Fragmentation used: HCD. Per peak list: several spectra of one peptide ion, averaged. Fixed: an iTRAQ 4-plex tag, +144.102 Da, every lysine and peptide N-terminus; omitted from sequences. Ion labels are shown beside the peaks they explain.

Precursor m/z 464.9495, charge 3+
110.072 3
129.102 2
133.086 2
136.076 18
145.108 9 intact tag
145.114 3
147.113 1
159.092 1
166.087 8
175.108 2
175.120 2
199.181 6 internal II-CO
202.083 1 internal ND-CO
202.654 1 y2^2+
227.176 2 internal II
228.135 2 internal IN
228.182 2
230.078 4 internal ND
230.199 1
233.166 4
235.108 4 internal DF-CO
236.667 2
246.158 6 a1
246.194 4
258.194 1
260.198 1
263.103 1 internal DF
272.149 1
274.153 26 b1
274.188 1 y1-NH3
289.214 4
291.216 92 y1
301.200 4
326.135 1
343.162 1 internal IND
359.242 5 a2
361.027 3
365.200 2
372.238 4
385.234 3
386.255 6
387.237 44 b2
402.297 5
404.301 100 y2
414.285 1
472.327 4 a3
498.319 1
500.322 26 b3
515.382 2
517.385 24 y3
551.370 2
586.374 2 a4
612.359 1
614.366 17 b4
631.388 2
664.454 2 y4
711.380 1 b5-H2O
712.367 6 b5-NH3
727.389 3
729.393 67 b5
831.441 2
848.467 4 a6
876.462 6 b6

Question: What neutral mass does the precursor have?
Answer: It is 1391.827 Da, since (m/z − 1.00728) × 3 gives that value.

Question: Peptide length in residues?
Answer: 9 residues.

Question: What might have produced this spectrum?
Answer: EIINDFIIK
Assignment confidence: 99%

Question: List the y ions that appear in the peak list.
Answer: y1, y2, y3 and y4.